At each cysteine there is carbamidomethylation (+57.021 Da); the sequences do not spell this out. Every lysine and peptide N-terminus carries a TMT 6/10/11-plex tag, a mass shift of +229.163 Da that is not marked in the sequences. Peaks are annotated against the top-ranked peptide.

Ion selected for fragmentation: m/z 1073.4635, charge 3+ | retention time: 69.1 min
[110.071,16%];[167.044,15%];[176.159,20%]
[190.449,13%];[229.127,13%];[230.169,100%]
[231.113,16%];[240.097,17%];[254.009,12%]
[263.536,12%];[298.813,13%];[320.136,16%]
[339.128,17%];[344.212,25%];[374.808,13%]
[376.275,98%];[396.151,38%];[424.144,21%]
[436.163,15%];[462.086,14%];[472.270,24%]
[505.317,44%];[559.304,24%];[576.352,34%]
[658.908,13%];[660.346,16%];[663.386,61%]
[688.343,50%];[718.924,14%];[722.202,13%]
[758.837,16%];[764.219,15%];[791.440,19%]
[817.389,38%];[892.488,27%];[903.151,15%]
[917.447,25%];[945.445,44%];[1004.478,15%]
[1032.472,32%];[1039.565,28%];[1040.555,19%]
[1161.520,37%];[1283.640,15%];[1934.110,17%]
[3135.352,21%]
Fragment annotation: 230.169 intact tag, 344.212 b1, 376.275 y1, 472.270 b2, 505.317 y2, 559.304 b3, 576.352 y3, 660.346 a4, 663.386 y4, 688.343 b4, 791.440 y5, 817.389 b5, 892.488 y6, 917.447 a6, 945.445 b6, 1004.478 a7, 1032.472 b7, 1039.565 y7, 1161.520 b8
Peptide matches:
1) NQSEEQSEAS(ph)S(ph)EQLDQFTQSAEK - 99%
Mods: phosphorylation on S10 and phosphorylation on S11; Elemental formula: C120[13C]8H204N32[15N]2O58P2; Calculated monoisotopic mass: 3217.3743 Da; Error: -1.7 ppm; Explained intensity: 63%; Backbone bonds with an ion: 15 of 22; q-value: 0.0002; From protein: Soluble lamin-associated protein of 75 kDa (FAM169A, Q9Y6X4); Protein positions: 609-631; Precursor neutral mass: 3217.369 Da; Residues whose order the peaks leave open: A9-Q16

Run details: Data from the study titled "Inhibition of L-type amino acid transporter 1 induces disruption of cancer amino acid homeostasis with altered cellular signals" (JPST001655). The sample originates from Homo sapiens. The sample: material: biliary tract cancer cells; strain: KKU-100; time: 30 min; extract: Fe(III)-IMAC phosphopeptide enrichment. Enzyme: trypsin. What were the spectra measured on? Q Exactive.